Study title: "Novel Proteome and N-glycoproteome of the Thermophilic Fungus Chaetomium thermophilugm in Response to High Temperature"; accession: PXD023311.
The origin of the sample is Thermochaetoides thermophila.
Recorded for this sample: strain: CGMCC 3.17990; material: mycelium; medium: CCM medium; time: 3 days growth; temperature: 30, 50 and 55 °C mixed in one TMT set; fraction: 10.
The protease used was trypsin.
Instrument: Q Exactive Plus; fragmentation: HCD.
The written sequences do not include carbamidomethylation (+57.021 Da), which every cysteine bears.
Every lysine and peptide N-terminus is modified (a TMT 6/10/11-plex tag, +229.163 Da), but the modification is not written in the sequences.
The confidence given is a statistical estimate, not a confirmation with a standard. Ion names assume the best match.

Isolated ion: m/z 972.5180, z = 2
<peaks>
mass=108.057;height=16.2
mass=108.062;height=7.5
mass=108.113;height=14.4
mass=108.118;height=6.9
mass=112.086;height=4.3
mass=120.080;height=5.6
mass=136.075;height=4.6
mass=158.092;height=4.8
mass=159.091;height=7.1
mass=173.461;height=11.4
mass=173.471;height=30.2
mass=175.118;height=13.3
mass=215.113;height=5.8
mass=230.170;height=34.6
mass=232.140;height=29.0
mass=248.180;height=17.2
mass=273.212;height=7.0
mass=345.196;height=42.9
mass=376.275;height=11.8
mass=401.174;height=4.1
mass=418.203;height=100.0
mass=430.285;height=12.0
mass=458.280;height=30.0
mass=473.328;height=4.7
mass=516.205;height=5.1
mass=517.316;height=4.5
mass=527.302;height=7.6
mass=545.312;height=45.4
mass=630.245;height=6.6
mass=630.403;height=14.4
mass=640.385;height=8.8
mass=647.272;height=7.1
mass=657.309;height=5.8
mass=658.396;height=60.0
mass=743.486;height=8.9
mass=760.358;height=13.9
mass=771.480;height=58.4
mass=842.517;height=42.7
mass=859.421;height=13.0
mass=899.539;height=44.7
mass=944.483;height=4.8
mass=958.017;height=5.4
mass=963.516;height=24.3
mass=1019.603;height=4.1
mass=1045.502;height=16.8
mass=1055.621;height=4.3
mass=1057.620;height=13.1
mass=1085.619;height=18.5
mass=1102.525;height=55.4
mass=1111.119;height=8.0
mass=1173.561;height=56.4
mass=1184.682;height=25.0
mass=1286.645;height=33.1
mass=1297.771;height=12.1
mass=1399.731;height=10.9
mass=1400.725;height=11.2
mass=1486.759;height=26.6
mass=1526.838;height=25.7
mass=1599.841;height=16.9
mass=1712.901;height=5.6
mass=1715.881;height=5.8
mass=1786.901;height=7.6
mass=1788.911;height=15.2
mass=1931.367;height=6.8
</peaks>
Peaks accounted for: 112.086 -> R-17 immonium; 158.092 -> y1-17; 159.091 -> W immonium; 175.118 -> y1; 215.113 -> y2-17; 230.170 -> intact tag; 232.140 -> y2; 345.196 -> b1; 401.174 -> y4-17; 418.203 -> y4; 430.285 -> a2; 458.280 -> b2; 516.205 -> y5-17; 517.316 -> a3; 527.302 -> b3-18; 545.312 -> b3; 630.245 -> y6-17; 630.403 -> a4; 640.385 -> b4-18; 647.272 -> y6; 658.396 -> b4; 743.486 -> a5; 760.358 -> y7; 771.480 -> b5; 842.517 -> b6; 859.421 -> y8; 899.539 -> b7; 963.516 -> prec-18(2+); 1045.502 -> y9; 1057.620 -> a8; 1085.619 -> b8; 1102.525 -> y10; 1173.561 -> y11; 1184.682 -> b9; 1286.645 -> y12; 1297.771 -> b10; 1399.731 -> y13; 1400.725 -> y13 13C; 1486.759 -> y14; 1526.838 -> b12; 1599.841 -> y15; 1712.901 -> b14
Peptide: DLSLLAGWVLNN(+0.98)GEGR
How sure: confident, 99%
Chemical formula: C83[13C]4H139N22[15N]O27
Calculated monoisotopic mass: 1943.0315 Da
Error: -5.2 ppm
Cleavages seen: 13 of 15
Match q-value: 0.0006
Source protein: Amidohydrolase-related domain-containing protein (CTHT_0019320, G0S318)
Protein positions: 910-925
Protein's organism: Chaetomium thermophilum
Measured neutral mass: 1943.021 Da